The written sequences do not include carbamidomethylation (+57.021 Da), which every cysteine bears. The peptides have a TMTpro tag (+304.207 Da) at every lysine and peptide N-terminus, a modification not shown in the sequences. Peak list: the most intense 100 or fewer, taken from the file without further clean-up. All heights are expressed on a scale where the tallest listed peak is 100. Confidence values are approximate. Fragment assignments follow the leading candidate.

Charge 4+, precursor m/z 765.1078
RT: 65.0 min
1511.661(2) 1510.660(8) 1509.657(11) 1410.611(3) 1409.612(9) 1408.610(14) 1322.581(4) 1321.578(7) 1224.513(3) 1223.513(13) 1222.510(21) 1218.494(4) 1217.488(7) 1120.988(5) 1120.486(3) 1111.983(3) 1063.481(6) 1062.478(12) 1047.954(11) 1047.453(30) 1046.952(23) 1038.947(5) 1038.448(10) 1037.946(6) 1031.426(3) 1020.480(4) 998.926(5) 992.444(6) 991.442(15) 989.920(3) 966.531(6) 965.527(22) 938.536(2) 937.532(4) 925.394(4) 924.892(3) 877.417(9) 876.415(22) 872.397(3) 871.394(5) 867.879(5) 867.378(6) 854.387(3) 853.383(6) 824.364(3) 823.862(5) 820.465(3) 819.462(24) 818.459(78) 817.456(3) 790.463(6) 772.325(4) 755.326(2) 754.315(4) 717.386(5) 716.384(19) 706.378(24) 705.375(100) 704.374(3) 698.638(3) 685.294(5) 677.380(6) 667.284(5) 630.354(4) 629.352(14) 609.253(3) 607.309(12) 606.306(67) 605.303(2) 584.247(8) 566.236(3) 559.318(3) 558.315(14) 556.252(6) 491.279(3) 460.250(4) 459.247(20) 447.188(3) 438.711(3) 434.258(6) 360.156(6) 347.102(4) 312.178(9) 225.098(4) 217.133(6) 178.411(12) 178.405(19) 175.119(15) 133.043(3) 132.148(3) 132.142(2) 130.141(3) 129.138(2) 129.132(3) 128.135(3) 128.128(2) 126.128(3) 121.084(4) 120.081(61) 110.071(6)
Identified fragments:
175.119 → y1
312.178 → y2
459.247 → y3
558.315 → y4
629.352 → y5
716.384 → y6
876.415 → y7
438.711 → y7^2
991.442 → y8
1062.478 → y9
1222.510 → y10
1321.578 → y11
1408.610 → y12
1509.657 → y13
823.862 → y14^2
867.378 → y15^2
924.892 → y16^2
1046.952 → y18^2
1120.486 → y19^2
434.258 → b1
491.279 → b2
606.306 → b3
705.375 → b4
818.459 → b5
965.527 → b6
989.920 → y17-NH3^2
1037.946 → y18-H2O^2
1038.448 → y18-NH3^2
1111.983 → y19-NH3^2
677.380 → a4
790.463 → a5
937.532 → a6
225.098 → SH internal
347.102 → CAD internal
360.156 → PFD internal
447.188 → PFDS internal
584.247 → PFDSH internal
685.294 → PFDSHT internal
110.071 → immonium H
120.081 → immonium F
133.043 → immonium C(cam)
126.128 → reporter
128.128 → reporter
128.135 → reporter
129.132 → reporter
129.138 → reporter
130.141 → reporter
132.142 → reporter
132.148 → reporter
121.084 → immonium F iso1
460.250 → y3 iso1
559.318 → y4 iso1
607.309 → b3 iso1
630.354 → y5 iso1
706.378 → b4 iso1
717.386 → y6 iso1
819.462 → b5 iso1
820.465 → b5 iso2
824.364 → y14^2 iso1
867.879 → y15^2 iso1
877.417 → y7 iso1
925.394 → y16^2 iso1
938.536 → a6 iso1
966.531 → b6 iso1
992.444 → y8 iso1
1038.947 → y18-NH3^2 iso1
1047.453 → y18^2 iso1
1047.954 → y18^2 iso2
1063.481 → y9 iso1
1120.988 → y19^2 iso1
1223.513 → y10 iso1
1224.513 → y10 iso2
1322.581 → y11 iso1
1409.612 → y12 iso1
1410.611 → y12 iso2
1510.660 → y13 iso1
1511.661 → y13 iso2
Proposed peptide: EGDVLFPFDSHTSVCADCSAVFHR [99%]
PTMs: only the fixed ones
Molecular formula: C127[13C]7H198N34[15N]2O42S2
Calculated monoisotopic mass: 3056.4081 Da
Precursor mass error: -2.0 ppm
Protein: Differentially expressed in FDCP 8 homolog (DEF8, Q6ZN54)
Position in protein: 456-479
Protein's organism: Homo sapiens
Precursor neutral mass: 3056.402 Da

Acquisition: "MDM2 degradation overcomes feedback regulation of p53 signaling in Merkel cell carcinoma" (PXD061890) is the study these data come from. Sample from Homo sapiens. Digestion: trypsin. Instrument = Orbitrap Fusion Lumos; fragmentation = HCD.